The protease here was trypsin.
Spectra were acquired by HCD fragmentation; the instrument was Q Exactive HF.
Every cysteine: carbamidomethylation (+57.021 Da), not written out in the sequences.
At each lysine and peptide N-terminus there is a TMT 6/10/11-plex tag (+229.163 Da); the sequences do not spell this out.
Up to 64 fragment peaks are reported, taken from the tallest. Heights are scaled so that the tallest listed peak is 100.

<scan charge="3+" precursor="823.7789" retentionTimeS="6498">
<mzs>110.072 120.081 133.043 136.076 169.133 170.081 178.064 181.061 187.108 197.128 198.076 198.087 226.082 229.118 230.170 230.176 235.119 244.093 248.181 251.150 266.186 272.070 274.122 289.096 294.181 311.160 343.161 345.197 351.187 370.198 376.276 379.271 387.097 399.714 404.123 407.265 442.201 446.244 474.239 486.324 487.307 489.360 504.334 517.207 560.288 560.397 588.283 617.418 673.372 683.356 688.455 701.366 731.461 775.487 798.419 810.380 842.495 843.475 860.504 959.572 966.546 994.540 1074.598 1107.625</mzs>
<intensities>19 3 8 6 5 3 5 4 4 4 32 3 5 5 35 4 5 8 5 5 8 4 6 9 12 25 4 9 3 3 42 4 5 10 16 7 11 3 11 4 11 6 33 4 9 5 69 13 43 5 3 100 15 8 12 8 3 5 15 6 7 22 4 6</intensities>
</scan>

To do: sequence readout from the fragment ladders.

The precursor at m/z 823.7789, charge 3+, has a neutral mass of 2468.315 Da.

Take water plus a proton (19.018) as the start and read the y series from the C-terminus:
y1 376.276: +357.258 = K(+229.16)
y2 504.334: +128.058 = Q
y3 617.418: +113.084 = L/I
y4 731.461: +114.043 = N
y5 860.504: +129.043 = E
y6 959.572: +99.068 = V
y7 1074.598: +115.026 = D
Remainder from the last y ion to MH+: 1394.72 = unidentified residues

b-ion series, N-terminus onward, starting at 1.007 (a proton):
b1 345.197: +344.190 = D with the terminal +229.16
b2 474.239: +129.042 = E
b3 588.283: +114.044 = N
b4 701.366: +113.083 = L/I
b5 798.419: +97.053 = P
b7 994.540: +196.121 = a gap that fits P + V (order open)
b8 1107.625: +113.085 = L/I

b 1107.625 plus y 1074.598 differs from the neutral mass plus two protons by 288.11 = a gap that fits C(+57.02) + Q (order open)

So far the sequence reads DENLP<gap 196.121>L<gap 288.11>DVENLQK, with masses in place of the unread parts. L is written for L/I.

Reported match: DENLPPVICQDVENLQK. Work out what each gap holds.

196.121 Da is PV, whose residues add up to 196.121.
288.11 Da is C[+57.0215]Q, whose residues add up to 288.089.
The whole peptide comes to 2468.299 Da, against 2468.315 measured.

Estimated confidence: strong, 90%
Interpreted peaks:
  376.276 y1
  504.334 y2
  617.418 y3
  731.461 y4
  860.504 y5
  959.572 y6
  1074.598 y7
  345.197 b1
  474.239 b2
  588.283 b3
  701.366 b4
  798.419 b5
  994.540 b7
  1107.625 b8
  486.324 y2-H2O
  487.307 y2-NH3
  842.495 y5-H2O
  843.475 y5-NH3
  683.356 b4-H2O
  446.244 a2
  560.288 a3
  673.372 a4
  966.546 a7
  169.133 internal PV-CO
  197.128 internal PV
  226.082 internal EN-H2O
  229.118 internal VE
  244.093 internal EN
  274.122 internal IC
  289.096 internal CQ
  294.181 internal PPV
  343.161 internal QDV
  404.123 internal CQD
  407.265 internal LPPV
  517.207 internal ICQD
  133.043 Imm-C(cam)
  230.170 intact tag